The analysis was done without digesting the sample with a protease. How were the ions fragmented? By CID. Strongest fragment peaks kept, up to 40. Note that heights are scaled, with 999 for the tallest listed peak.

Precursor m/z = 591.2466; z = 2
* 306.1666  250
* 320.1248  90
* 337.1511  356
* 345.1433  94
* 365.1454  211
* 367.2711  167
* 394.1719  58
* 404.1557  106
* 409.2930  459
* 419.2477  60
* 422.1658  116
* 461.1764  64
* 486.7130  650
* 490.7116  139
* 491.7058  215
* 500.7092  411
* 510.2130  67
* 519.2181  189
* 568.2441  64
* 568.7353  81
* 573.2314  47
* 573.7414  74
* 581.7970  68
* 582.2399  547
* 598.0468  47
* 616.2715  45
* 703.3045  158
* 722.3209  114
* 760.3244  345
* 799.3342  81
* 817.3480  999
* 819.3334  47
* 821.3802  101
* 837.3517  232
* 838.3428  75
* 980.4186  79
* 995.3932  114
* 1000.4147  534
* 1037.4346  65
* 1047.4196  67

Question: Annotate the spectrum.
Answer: 345.14 (y2+ +YY); 616.27 (y4+ +RD); 703.30 (y5+ +S); 760.32 (y6+ +G); 817.35 (y7+ +G); 980.42 (y8+ +Y); 490.71 (y8++); 1037.43 (y9+ +G); 519.22 (y9++); 365.15 (b4+); 422.17 (b5+ +G); 722.32 (b8+ +GSR); 837.35 (b9+ +D); 1000.41 (b10+ +Y); 500.71 (b10++); 799.33 (y7-H2O+); 510.21 (y9-H2O++); 404.16 (b5-H2O+); 461.18 (b6-H2O+); 819.33 (b9-H2O+); 491.71 (b10-H2O++); 337.15 (a4+); 394.17 (a5+); 582.24 (precursor-H2O++)

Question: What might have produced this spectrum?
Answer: SGGYGGSRDYY
Match confidence: 0.99
Runners-up: none in contention

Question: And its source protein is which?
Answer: Cold-inducible RNA-binding protein (CIRBP, Q14011), residues 132 to 142.